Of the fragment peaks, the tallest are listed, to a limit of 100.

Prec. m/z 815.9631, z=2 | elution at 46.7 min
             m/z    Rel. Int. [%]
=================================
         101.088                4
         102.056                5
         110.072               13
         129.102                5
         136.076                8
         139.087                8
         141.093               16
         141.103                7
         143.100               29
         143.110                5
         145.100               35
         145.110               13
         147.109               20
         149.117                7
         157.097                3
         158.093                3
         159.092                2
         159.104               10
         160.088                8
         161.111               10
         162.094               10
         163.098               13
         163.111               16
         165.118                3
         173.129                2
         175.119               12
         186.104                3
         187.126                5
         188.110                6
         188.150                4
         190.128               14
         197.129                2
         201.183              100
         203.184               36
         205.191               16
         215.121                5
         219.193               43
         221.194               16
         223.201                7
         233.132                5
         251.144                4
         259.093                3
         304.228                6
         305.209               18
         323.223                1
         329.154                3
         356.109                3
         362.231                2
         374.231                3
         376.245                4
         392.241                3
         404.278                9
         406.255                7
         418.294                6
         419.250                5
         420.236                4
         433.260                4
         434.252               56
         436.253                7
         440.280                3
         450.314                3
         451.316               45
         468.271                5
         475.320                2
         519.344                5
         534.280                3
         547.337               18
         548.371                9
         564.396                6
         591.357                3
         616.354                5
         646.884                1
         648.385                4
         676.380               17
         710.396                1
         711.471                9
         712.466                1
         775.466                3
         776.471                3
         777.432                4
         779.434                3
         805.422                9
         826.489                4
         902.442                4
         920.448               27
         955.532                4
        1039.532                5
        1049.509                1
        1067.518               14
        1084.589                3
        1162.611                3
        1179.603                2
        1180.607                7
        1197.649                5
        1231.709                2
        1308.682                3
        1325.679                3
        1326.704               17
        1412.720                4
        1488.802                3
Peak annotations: 451.316: y1 +K(+304.21), 564.396: y2 +I, 711.471: y3 +F, 826.489: y4 +D, 955.532: y5 +E, 1084.589: y6 +E, 1197.649: y7 +L, 434.252: b1 +(+304.21)-E, 547.337: b2 +L, 676.380: b3 +E, 805.422: b4 +E, 920.448: b5 +D, 1067.518: b6 +F, 1180.607: b7 +I, 534.280: y6-NH3++, 902.442: b5-H2O, 1049.509: b6-H2O, 1162.611: b7-H2O, 406.255: a1, 519.344: a2, 648.385: a3, 777.432: a4, 102.056: E immonium, 305.209: cleaved tag
Assignment: (+304.21)-ELEEDFIK(+304.21)
Confidence in the match: almost certain
Close rivals: -
Elemental formula: C60[13C]14H119N15[15N]2O23 | Monoisotopic mass: 1629.9075 Da | Share of listed intensity explained: 29% | Cleavages seen: 7 of 7 | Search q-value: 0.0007 | Protein: Coactosin-like protein (COTL1, Q14019) | Residues: 119-126 | Organism: Homo sapiens | Measured neutral mass: 1629.912 Da

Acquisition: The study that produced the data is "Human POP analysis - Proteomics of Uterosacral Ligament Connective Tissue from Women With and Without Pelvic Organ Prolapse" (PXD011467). Sample from Homo sapiens. Recorded for this sample: material: uterosacral ligament connective tissue. Peptides were generated by digestion with trypsin. The mass spectrometer was Q Exactive.